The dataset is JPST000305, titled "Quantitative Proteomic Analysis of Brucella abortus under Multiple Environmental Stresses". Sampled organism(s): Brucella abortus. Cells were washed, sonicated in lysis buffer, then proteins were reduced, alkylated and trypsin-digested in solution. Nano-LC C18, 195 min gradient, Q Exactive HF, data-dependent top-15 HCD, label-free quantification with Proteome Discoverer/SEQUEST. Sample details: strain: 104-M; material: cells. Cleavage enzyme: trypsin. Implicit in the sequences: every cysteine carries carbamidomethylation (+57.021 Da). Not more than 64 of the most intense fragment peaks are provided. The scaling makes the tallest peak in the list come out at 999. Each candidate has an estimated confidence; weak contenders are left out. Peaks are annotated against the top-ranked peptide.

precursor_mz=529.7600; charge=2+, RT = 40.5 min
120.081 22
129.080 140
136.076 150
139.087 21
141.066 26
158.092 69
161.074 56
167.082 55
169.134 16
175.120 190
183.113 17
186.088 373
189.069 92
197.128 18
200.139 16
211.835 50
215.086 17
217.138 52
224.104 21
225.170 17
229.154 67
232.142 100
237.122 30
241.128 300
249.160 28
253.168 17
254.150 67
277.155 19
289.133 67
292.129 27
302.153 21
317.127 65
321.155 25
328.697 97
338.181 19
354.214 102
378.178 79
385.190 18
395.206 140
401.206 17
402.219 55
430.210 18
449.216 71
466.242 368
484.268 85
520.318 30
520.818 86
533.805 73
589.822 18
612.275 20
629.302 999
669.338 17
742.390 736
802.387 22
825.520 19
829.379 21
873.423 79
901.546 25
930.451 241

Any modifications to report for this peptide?
None to report.

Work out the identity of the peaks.
136.076 = immonium Y; 158.092 = a3; 161.074 = int GM-CO; 175.120 = y1; 186.088 = b3; 189.069 = int GM; 249.160 = int LY-CO; 277.155 = int LY; 289.133 = a4; 292.129 = int YAG; 302.153 = int GML; 317.127 = b4; 321.155 = y2-NH3; 338.181 = y2; 378.178 = y3-NH3; 395.206 = y3; 402.219 = a5; 430.210 = b5; 449.216 = y4-NH3; 466.242 = y4; 612.275 = y5-NH3; 629.302 = y5; 742.390 = y6; 873.423 = y7; 930.451 = y8

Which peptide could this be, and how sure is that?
{"GAGMLYAGYR": "very strong, 99%"}

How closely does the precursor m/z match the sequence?
m/z calculated: 529.7580. Resulting error: +3.7 ppm.

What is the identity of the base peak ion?
m/z: 629.302 | Ion: y5 | Description: the last 5 residues (YAGYR), charge 1+

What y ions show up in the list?
y1, y2, y3, y4, y5, y6, y7 and y8.

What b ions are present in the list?
b3, b4 and b5.